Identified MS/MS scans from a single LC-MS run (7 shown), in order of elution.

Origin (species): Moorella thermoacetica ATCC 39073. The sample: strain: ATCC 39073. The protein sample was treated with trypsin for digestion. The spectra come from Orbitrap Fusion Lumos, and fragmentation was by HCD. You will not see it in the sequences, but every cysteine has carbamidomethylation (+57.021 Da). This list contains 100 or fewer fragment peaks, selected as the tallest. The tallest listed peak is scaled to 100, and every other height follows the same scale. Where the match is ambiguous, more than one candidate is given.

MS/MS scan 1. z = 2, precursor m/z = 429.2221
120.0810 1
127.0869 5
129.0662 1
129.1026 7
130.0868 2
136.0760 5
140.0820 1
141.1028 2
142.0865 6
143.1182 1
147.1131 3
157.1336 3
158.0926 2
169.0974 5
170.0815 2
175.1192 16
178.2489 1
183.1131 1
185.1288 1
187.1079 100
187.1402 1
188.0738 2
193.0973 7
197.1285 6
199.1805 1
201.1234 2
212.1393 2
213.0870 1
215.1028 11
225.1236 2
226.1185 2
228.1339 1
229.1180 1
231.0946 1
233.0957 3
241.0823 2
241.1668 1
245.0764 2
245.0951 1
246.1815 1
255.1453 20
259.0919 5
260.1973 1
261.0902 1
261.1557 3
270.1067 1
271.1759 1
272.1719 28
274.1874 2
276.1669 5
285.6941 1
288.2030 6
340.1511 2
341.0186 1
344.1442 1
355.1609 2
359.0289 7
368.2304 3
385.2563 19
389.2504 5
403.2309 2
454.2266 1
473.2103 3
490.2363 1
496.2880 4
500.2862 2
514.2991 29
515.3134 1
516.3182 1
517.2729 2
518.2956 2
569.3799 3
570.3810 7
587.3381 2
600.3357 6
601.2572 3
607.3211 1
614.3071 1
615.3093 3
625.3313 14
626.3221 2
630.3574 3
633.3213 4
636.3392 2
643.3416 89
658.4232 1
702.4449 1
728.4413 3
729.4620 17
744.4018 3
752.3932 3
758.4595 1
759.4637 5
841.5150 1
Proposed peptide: DVEELPR
Confidence in the match: near certain
Calculated mass: 856.4290 Da
Precursor mass error: +0.7 ppm
Bond coverage: 5 of 6
Peak identities: 158.0926 [y1-17]; 175.1192 [y1]; 187.1079 [a2]; 201.1234 [internal VE-28]; 215.1028 [b2]; 229.1180 [internal VE]; 241.0823 [internal EE-18]; 255.1453 [y2-17]; 259.0919 [internal EE]; 272.1719 [y2]; 344.1442 [b3]; 368.2304 [y3-17]; 385.2563 [y3]; 496.2880 [y4-18]; 514.2991 [y4]; 625.3313 [y5-18]; 643.3416 [y5]
Another precursor seems to contribute: ININEVR, 2+, precursor 429.25. Ions: 228.1339 [b2]; 274.1874 [y2]; 403.2309 [y3]; 517.2729 [y4]; 630.3574 [y5]; 744.4018 [y6]

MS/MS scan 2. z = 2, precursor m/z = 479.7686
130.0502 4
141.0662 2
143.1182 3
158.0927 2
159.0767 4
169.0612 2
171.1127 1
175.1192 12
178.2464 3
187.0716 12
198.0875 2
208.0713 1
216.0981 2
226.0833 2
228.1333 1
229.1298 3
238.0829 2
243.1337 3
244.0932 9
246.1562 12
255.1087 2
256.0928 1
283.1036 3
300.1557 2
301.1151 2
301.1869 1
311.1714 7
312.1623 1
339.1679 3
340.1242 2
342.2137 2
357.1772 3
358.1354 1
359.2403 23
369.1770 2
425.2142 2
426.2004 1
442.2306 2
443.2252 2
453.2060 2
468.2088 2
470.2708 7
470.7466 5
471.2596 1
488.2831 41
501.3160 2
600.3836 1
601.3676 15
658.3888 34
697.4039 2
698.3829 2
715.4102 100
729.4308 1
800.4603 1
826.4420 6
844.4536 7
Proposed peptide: SAAEVAAAIR
Confidence in the match: very likely
Calculated mass: 957.5243 Da
Precursor mass error: -1.8 ppm
Bond coverage: 6 of 9
Peak identities: 141.0662 [b2-18]; 158.0927 [y1-17]; 159.0767 [b2]; 175.1192 [y1]; 342.2137 [y3-17]; 359.2403 [y3]; 471.2596 [parent-17(2+)]; 501.3160 [y5]; 600.3836 [y6]; 729.4308 [y7]; 800.4603 [y8]
Another precursor seems to contribute: GGEGGLELAR, 2+, precursor 479.75. Ions: 244.0932 [b3]; 246.1562 [y2]; 301.1151 [b4]; 358.1354 [b5]; 488.2831 [y4]; 601.3676 [y5]; 658.3888 [y6]; 715.4102 [y7]; 844.4536 [y8]

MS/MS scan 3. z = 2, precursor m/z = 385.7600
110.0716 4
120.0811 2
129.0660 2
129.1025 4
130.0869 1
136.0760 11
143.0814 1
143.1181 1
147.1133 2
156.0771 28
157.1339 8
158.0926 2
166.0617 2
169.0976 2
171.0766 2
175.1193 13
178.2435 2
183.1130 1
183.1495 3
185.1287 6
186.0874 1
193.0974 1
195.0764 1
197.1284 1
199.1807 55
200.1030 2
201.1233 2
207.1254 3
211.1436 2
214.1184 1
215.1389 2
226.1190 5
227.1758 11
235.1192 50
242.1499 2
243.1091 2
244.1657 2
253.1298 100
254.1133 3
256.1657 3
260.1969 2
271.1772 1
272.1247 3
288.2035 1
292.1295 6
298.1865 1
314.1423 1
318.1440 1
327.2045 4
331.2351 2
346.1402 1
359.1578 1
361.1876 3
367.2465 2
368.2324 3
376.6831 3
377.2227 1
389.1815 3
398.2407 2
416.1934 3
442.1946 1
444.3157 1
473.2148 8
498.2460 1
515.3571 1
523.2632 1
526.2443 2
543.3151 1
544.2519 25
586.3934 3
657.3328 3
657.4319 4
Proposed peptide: IAAALALK
Confidence in the match: very likely
Calculated mass: 769.5062 Da
Precursor mass error: -0.9 ppm
Bond coverage: 7 of 7
Peak identities: 129.1025 [y1-18]; 130.0869 [y1-17]; 147.1133 [y1]; 157.1339 [a2]; 185.1287 [b2]; 256.1657 [b3]; 260.1969 [y2]; 327.2045 [b4]; 331.2351 [y3]; 444.3157 [y4]; 515.3571 [y5]; 586.3934 [y6]; 657.4319 [y7]

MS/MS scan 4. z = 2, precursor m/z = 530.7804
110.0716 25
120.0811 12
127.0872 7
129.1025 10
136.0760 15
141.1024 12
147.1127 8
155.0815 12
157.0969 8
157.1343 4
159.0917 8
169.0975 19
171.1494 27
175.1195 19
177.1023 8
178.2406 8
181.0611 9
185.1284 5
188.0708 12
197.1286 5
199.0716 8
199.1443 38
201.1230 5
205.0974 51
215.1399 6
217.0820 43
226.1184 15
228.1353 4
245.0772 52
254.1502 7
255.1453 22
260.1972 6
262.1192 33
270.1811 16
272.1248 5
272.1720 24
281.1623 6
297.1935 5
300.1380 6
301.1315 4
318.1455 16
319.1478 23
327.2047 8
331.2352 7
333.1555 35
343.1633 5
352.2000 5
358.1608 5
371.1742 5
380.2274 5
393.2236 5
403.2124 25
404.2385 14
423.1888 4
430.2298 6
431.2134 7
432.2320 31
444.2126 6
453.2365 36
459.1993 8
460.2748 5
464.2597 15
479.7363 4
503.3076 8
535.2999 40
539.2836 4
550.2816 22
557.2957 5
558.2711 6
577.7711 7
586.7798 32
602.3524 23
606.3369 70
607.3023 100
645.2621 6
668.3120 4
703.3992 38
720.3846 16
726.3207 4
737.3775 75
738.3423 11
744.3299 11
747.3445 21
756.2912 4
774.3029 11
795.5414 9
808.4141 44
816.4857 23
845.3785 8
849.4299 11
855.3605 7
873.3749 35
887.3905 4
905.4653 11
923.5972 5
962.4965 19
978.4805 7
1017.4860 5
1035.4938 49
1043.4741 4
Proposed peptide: DELTAAEALK
Confidence in the match: very likely
Calculated mass: 1059.5448 Da
Precursor mass error: +1.4 ppm
Bond coverage: 7 of 9
Peak identities: 129.1025 [y1-18]; 147.1127 [y1]; 217.0820 [a2]; 245.0772 [b2]; 260.1972 [y2]; 331.2352 [y3]; 352.2000 [y7(2+)]; 358.1608 [b3]; 460.2748 [y4]; 464.2597 [y9-18(2+)]; 602.3524 [y6]; 703.3992 [y7]; 816.4857 [y8]
Another precursor seems to contribute: VGTYHGEEIGFMPR, 3+, precursor 531.59. Ions: 157.0969 [b2]; 175.1195 [y1]; 272.1720 [y2]; 403.2124 [y3]; 550.2816 [y4]; 558.2711 [b5]; 607.3023 [y5]; 720.3846 [y6]; 744.3299 [b7]; 849.4299 [y7]; 873.3749 [b8]; 1035.4938 [y9]; 1043.4741 [b10]

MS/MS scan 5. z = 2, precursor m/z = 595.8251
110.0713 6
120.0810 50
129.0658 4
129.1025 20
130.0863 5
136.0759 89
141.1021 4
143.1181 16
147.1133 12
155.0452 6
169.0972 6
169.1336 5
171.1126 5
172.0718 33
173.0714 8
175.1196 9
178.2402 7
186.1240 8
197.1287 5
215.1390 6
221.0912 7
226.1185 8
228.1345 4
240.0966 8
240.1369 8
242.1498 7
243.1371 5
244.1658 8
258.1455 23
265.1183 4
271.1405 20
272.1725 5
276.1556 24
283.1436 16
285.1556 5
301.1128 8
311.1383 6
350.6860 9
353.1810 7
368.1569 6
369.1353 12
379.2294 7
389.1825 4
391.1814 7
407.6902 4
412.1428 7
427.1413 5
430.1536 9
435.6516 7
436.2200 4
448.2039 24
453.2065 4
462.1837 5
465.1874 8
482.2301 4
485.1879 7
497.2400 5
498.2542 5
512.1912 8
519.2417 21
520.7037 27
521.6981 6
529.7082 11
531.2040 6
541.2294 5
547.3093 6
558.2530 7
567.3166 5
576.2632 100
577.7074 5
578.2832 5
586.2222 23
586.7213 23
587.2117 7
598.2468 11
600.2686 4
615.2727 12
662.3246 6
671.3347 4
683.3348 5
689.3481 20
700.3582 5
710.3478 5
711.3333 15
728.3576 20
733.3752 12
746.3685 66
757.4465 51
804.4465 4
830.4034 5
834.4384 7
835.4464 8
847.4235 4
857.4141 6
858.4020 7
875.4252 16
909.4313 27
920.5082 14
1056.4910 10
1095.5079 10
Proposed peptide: GNVYPAIDTLK
Confidence in the match: near certain
Calculated mass: 1189.6343 Da
Precursor mass error: +1.1 ppm
Bond coverage: 6 of 10
Peak identities: 129.1025 [y1-18]; 130.0863 [y1-17]; 136.0759 [imm. Y]; 147.1133 [y1]; 155.0452 [b2-17]; 172.0718 [b2]; 271.1405 [b3]; 379.2294 [y7(2+)]; 498.2542 [internal PAIDT]; 567.3166 [y10(2+)]; 757.4465 [y7]; 830.4034 [b8]; 920.5082 [y8]
Another precursor seems to contribute: GKEENGIFYGLGAGDEK, 3+, precursor 595.29. Ions: 186.1240 [b2]; 276.1556 [y2]; 391.1814 [y3]; 448.2039 [y4]; 519.2417 [y5]; 558.2530 [b5]; 576.2632 [y6]; 615.2727 [b6]; 689.3481 [y7]; 728.3576 [b7]; 746.3685 [y8]; 875.4252 [b8]; 909.4313 [y9]; 1095.5079 [b10]

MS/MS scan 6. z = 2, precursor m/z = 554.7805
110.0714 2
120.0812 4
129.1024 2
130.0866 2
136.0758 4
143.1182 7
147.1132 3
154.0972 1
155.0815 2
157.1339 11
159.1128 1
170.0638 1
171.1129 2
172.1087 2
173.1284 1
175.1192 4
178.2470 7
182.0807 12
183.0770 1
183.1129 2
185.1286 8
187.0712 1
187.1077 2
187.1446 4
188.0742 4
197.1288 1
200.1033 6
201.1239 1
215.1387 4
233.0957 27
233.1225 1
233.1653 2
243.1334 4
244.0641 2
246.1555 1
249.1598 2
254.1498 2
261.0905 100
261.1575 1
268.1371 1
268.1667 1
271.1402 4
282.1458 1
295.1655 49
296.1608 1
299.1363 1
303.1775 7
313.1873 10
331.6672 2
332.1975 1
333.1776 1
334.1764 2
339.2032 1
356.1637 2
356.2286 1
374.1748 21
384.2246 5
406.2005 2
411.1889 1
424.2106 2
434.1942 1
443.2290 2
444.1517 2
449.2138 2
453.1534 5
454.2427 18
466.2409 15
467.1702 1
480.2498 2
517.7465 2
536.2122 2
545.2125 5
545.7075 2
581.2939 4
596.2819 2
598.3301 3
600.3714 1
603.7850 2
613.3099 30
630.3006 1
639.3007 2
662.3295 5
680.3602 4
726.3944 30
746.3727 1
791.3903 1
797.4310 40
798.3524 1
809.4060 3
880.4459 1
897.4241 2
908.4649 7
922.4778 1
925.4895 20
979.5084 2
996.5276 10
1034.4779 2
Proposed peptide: EGLEVTFGEK
Confidence in the match: very likely
Calculated mass: 1107.5448 Da
Precursor mass error: +1.5 ppm
Bond coverage: 8 of 9
Peak identities: 120.0812 [imm. F]; 129.1024 [y1-18]; 130.0866 [y1-17]; 147.1132 [y1]; 187.0712 [b2]; 282.1458 [b3-18]; 333.1776 [y3]; 411.1889 [b4-18]; 480.2498 [y4]; 581.2939 [y5]; 680.3602 [y6]; 791.3903 [y7-18]; 809.4060 [y7]; 922.4778 [y8]; 979.5084 [y9]
Another precursor seems to contribute: LAQALFYGAR, 2+, precursor 555.31. Ions: 175.1192 [y1]; 185.1286 [b2]; 246.1555 [y2]; 303.1775 [y3]; 313.1873 [b3]; 384.2246 [b4]; 466.2409 [y4]; 613.3099 [y5]; 726.3944 [y6]; 797.4310 [y7]; 925.4895 [y8]; 996.5276 [y9]

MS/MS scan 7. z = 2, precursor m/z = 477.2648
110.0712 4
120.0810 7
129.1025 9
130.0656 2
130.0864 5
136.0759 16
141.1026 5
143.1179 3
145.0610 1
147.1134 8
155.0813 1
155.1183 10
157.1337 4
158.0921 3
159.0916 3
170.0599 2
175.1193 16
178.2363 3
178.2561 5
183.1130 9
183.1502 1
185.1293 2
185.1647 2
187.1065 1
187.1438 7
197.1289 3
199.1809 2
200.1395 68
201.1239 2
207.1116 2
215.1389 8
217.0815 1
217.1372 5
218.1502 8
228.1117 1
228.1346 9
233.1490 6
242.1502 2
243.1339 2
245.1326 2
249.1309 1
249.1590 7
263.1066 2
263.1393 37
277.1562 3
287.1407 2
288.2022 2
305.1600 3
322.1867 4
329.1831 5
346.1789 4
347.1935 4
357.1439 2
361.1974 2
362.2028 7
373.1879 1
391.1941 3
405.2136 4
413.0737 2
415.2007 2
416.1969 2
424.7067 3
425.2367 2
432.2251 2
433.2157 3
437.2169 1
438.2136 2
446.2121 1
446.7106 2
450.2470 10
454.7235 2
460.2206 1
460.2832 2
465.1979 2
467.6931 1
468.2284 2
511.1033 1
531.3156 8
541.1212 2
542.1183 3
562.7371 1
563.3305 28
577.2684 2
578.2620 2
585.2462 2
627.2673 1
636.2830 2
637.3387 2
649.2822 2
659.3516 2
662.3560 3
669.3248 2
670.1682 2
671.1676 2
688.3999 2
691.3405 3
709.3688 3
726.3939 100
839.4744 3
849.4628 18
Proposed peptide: NIYLQFR
Confidence in the match: near certain
Calculated mass: 952.5131 Da
Precursor mass error: +2.1 ppm
Bond coverage: 6 of 6
From protein: Uncharacterized protein (Moth_1076, Q2RJJ9)
Peak identities: 120.0810 [imm. F]; 136.0759 [imm. Y]; 158.0921 [y1-17]; 175.1193 [y1]; 200.1395 [a2]; 228.1346 [b2]; 242.1502 [internal LQ]; 249.1590 [internal IY-28]; 277.1562 [internal IY]; 305.1600 [y2-17]; 322.1867 [y2]; 373.1879 [b3-18]; 391.1941 [b3]; 405.2136 [internal YLQ]; 433.2157 [y3-17]; 450.2470 [y3]; 563.3305 [y4]; 709.3688 [y5-17]; 726.3939 [y5]; 839.4744 [y6]